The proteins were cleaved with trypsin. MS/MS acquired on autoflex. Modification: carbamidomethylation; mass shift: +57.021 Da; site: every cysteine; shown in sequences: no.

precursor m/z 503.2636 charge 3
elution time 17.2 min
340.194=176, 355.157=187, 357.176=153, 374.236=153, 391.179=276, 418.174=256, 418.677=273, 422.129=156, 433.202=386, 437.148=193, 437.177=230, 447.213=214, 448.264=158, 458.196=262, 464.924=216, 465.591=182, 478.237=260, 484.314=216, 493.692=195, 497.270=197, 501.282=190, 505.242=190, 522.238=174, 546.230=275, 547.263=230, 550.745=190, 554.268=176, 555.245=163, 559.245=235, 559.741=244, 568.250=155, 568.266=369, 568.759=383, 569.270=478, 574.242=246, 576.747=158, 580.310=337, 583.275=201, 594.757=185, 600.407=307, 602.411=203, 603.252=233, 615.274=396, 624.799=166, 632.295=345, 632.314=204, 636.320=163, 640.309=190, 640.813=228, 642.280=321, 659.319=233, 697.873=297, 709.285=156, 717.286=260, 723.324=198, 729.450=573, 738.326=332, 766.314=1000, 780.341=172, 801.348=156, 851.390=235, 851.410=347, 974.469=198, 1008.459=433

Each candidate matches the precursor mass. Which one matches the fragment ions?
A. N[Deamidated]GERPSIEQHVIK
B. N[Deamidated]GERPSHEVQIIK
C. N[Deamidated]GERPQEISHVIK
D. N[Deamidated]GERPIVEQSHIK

B

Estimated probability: 95%
Annotated peaks: [(729.45, "y6+"), (568.27, "b10++"), (642.28, "b6+"), (600.41, "y5+"), (458.20, "b4+"), (559.74, "b10-NH3++"), (559.25, "b10-H2O++"), (464.92, "y12+++"), (484.31, "y4-NH3+"), (497.27, "precursor-H2O+++"), (624.80, "b11++"), (555.25, "b5+")]